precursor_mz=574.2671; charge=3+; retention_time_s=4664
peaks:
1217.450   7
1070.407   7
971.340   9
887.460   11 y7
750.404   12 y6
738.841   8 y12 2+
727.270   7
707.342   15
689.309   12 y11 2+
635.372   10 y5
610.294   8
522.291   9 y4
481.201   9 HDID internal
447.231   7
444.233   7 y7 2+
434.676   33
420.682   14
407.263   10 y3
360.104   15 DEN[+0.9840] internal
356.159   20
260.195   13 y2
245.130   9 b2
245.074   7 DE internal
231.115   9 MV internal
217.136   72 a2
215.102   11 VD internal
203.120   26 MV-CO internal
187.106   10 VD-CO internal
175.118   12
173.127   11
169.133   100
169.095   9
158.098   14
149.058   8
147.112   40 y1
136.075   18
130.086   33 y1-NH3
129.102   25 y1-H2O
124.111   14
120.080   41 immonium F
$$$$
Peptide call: IMVDEN[+0.9840]MHDIDFLK
Confidence: highly likely
Could also be: nothing close
Modified residues: deamidation on N6 | Chemical formula: C75H117N17O25S2 | Error: -3.1 ppm | Protein: Putative Nitrite oxidoreductase, alpha subunit (NITMOv2_4538, A0A0K2GJY5) | Location: 366-379 | Species: Nitrospira moscoviensis | Precursor neutral mass: 1719.779 Da | Order not fixed by the main ion series: I1-M2, D4-M7

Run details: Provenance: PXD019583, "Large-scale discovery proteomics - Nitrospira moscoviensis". The biological material was derived from Nitrospira moscoviensis. The sample: run type: fraction series; strain: M-1; genome: NZ_CP011801.1; material: cells; medium: NOB mineral salts medium with nitrite; setting: membrane bioreactor, steady state; extract: soluble protein fraction, high pH reversed-phase fractionated; fraction: high pH fraction 4. Digestion protease: trypsin. Instrument of acquisition: Q Exactive.